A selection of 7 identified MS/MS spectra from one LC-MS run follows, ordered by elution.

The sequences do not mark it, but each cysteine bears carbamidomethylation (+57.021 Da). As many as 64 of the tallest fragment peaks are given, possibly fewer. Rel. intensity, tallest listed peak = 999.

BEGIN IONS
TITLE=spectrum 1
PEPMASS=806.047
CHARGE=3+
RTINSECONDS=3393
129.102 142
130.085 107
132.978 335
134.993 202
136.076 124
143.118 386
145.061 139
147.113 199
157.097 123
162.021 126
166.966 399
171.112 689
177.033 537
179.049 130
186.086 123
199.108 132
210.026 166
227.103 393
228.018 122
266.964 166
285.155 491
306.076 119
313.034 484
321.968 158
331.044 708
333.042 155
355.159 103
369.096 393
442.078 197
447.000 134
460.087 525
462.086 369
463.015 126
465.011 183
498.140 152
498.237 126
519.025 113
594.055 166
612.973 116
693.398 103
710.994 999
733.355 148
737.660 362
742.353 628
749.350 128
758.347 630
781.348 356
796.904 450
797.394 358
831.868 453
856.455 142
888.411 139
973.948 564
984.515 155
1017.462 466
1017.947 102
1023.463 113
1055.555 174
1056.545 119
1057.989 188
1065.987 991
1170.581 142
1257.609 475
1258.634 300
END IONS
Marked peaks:
m/z 147.113: y1
m/z 498.237: y4
m/z 781.348: y13^2+
m/z 831.868: y14^2+
m/z 888.411: y15^2+
m/z 973.948: y17^2+
m/z 1017.462: y18^2+
m/z 1065.987: y19^2+
m/z 710.994: y19^3+
m/z 171.112: b2
m/z 285.155: b3
m/z 129.102: y1-H2O
m/z 130.085: y1-NH3
m/z 143.118: a2
m/z 136.076: imm(Y)
Possible identities: {"VANPSGNLTETYVQDRGDGMYK with an M+1 precursor": "strong"}
Source protein: Filamin-A (FLNA, P21333) | Protein's organism: Homo sapiens

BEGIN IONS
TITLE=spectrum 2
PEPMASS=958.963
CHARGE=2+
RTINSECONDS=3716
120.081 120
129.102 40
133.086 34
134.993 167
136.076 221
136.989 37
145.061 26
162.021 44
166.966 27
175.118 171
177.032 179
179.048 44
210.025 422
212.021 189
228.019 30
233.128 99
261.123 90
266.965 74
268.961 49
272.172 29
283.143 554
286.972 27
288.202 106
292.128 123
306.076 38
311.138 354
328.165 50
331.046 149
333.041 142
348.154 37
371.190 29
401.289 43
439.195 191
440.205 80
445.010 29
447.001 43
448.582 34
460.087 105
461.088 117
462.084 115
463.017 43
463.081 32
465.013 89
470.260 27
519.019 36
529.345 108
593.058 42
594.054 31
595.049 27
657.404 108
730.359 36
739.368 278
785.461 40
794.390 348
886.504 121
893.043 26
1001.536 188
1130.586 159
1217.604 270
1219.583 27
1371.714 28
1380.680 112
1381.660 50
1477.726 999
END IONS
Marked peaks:
m/z 175.118: y1
m/z 288.202: y2
m/z 401.289: y3
m/z 529.345: y4
m/z 657.404: y5
m/z 785.461: y6
m/z 886.504: y7
m/z 1001.536: y8
m/z 1130.586: y9
m/z 1217.604: y10
m/z 1380.680: y11
m/z 1477.726: y12
m/z 739.368: y12^2+
m/z 311.138: b2
m/z 439.195: b3
m/z 730.359: y12-H2O^2+
m/z 794.390: y13-H2O^2+
m/z 283.143: a2
m/z 233.128: PY-CO internal
m/z 261.123: PY internal
m/z 292.128: YQ internal
m/z 348.154: PYS internal
m/z 120.081: imm(F)
m/z 136.076: imm(Y)
Possible identities: {"FYQPYSEDTQQQIIR with an M+1 precursor": "strong"}
Source protein: AP-3 complex subunit sigma-1 (AP3S1, Q92572) | Protein's organism: Homo sapiens

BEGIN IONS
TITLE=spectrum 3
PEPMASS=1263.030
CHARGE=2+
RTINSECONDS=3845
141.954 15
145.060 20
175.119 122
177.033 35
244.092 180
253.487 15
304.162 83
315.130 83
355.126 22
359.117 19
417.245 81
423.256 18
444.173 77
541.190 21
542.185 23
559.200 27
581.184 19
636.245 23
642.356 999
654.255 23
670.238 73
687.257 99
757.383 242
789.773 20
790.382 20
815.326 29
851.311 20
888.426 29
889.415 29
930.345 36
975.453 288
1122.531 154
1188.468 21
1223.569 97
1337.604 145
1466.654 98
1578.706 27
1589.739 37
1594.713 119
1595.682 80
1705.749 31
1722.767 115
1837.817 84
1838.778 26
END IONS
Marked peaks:
m/z 175.119: y1
m/z 304.162: y2
m/z 417.245: y3
m/z 642.356: y5
m/z 757.383: y6
m/z 888.426: y7
m/z 975.453: y8
m/z 1122.531: y9
m/z 1223.569: y10
m/z 1337.604: y11
m/z 1466.654: y12
m/z 1594.713: y13
m/z 1722.767: y15
m/z 244.092: b2
m/z 315.130: b3
m/z 444.173: b4
m/z 687.257: b6
m/z 930.345: b9
m/z 1705.749: y15-NH3
m/z 541.190: b5-NH3
m/z 359.117: NED internal
Possible identities: {"DQAENEDGAQENTFSMDPQLER with an M+1 precursor": "strong"}
Source protein: Dynamin-2 (DNM2, P50570) | Protein's organism: Homo sapiens

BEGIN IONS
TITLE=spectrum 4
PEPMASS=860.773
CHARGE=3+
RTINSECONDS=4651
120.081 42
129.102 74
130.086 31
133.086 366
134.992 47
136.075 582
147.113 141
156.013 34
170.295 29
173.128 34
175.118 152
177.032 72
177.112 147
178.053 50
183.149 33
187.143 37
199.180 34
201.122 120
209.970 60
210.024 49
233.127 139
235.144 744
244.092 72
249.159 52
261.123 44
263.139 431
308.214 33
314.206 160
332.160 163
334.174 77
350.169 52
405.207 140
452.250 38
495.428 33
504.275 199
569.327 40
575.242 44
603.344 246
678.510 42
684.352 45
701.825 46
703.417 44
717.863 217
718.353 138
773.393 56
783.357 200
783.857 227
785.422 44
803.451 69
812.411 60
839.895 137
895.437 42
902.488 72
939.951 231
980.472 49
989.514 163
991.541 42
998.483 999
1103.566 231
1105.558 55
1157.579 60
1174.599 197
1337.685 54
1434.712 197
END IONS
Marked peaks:
m/z 175.118: y1
m/z 405.207: y3
m/z 504.275: y4
m/z 603.344: y5
m/z 803.451: y7
m/z 989.514: y9
m/z 1103.566: y10
m/z 1174.599: y11
m/z 1434.712: y13
m/z 717.863: y13^2+
m/z 263.139: b2
m/z 334.174: b3
m/z 902.488: b9
m/z 1157.579: y11-NH3
m/z 785.422: b8-H2O
m/z 235.144: a2
m/z 173.128: TV-CO internal
m/z 201.122: TV internal
m/z 233.127: PY-CO internal
m/z 244.092: DQ internal
m/z 261.123: PY internal
m/z 314.206: TLV internal
m/z 332.160: YAP internal
m/z 569.327: PASTLV internal
m/z 575.242: PYANE internal
m/z 136.075: imm(Y)
Possible identities: {"VYAPASTLVDQPYANEGTVVVTER with an M+1 precursor": "strong"}
Source protein: Desmoglein-2 (DSG2, Q14126) | Protein's organism: Homo sapiens

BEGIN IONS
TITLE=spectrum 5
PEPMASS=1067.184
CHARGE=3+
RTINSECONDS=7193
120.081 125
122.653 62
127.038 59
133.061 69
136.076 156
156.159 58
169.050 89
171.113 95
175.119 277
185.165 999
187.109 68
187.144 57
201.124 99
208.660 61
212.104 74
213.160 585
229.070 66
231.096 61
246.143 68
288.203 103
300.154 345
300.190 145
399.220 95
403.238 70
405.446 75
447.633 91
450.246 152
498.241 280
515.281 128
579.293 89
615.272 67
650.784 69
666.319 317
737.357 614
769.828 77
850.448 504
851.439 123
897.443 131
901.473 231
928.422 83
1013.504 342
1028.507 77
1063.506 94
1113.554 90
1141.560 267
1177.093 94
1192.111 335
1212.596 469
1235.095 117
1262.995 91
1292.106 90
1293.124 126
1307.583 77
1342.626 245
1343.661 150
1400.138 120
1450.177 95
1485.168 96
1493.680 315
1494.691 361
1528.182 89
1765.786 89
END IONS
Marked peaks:
m/z 175.119: y1
m/z 450.246: y3
m/z 579.293: y4
m/z 666.319: y5
m/z 737.357: y6
m/z 850.448: y7
m/z 1013.504: y8
m/z 1141.560: y9
m/z 1212.596: y10
m/z 1063.506: y19^2+
m/z 1177.093: y21^2+
m/z 1292.106: y23^2+
m/z 1342.626: y24^2+
m/z 1450.177: y26^2+
m/z 1493.680: y27^2+
m/z 213.160: b2
m/z 300.190: b3
m/z 515.281: b5
m/z 1485.168: y27-NH3^2+
m/z 928.422: b18-H2O^2+
m/z 185.165: a2
m/z 171.113: IG internal
m/z 201.124: LS internal
m/z 231.096: TE internal
m/z 120.081: imm(F)
m/z 136.076: imm(Y)
Possible identities: {"VLSTNTDDNIGGAHFTETLAQYLASEFQR with an M+1 precursor": "strong"}
Source protein: Heat shock 70 kDa protein 14 (HSPA14, Q0VDF9) | Protein's organism: Homo sapiens

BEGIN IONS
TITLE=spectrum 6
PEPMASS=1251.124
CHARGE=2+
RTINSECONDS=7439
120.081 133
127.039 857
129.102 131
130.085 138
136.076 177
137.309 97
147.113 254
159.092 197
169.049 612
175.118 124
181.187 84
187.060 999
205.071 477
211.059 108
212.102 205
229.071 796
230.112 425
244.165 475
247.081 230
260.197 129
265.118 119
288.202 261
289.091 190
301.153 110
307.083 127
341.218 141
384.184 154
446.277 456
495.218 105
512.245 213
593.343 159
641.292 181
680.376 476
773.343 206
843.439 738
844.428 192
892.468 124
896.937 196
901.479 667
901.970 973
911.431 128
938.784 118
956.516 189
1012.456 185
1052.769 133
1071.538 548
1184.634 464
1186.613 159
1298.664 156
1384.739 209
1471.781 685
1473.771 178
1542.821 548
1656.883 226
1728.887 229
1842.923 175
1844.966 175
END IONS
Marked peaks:
m/z 147.113: y1
m/z 260.197: y2
m/z 446.277: y3
m/z 593.343: y4
m/z 680.376: y5
m/z 843.439: y6
m/z 956.516: y7
m/z 1071.538: y8
m/z 1184.634: y9
m/z 1384.739: y11
m/z 1471.781: y12
m/z 1542.821: y13
m/z 1842.923: y16
m/z 230.112: b3
m/z 301.153: b4
m/z 773.343: b8
m/z 129.102: y1-H2O
m/z 130.085: y1-NH3
m/z 212.102: b3-H2O
m/z 384.184: b5-H2O
m/z 512.245: b6-H2O
m/z 641.292: b7-NH3
m/z 120.081: imm(F)
m/z 136.076: imm(Y)
m/z 159.092: imm(W)
Possible identities: {"ATGATQQDANASSLLDIYSFWLK with an M+1 precursor": "strong"}
Source protein: Nucleolar and coiled-body phosphoprotein 1 (NOLC1, Q14978) | Protein's organism: Homo sapiens

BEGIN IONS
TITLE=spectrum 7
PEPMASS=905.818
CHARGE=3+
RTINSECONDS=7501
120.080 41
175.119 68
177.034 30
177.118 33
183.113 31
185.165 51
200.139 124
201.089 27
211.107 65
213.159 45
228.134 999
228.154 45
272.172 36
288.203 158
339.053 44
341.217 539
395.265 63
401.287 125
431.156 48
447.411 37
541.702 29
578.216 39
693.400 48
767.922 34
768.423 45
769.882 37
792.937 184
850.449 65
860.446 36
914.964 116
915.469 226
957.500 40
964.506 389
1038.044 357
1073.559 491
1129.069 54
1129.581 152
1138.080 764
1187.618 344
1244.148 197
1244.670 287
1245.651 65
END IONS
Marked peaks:
m/z 175.119: y1
m/z 288.203: y2
m/z 401.287: y3
m/z 792.937: y13^2+
m/z 850.449: y14^2+
m/z 964.506: y16^2+
m/z 1038.044: y17^2+
m/z 1073.559: y18^2+
m/z 1138.080: y19^2+
m/z 1187.618: y20^2+
m/z 1244.148: y21^2+
m/z 228.134: b2
m/z 341.217: b3
m/z 1129.069: y19-H2O^2+
m/z 211.107: b2-NH3
m/z 200.139: a2
m/z 185.165: LV-CO internal
m/z 213.159: LV internal
m/z 120.080: imm(F)
Possible identities: {"LNLVEAFVEDAELRQTLQEDLLR with an M+1 precursor": "strong"}
Source protein: DNA mismatch repair protein Msh2 (MSH2, P43246) | Protein's organism: Homo sapiens

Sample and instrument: The sample was sourced from Homo sapiens. Affinity purification of tagged Nematostella GW182 constructs (full length, CED domain, CED tryptophan-to-alanine mutant, CED deletion, DNAJ fragment) or GST from HEK293 cell lysates, followed by LC-MS/MS on a Q Exactive. The sample: strain: HEK293; material: cells; method: affinity purification LC-MS/MS, Q Exactive. Peptides were produced with trypsin as the protease. Note that fragmentation was by HCD.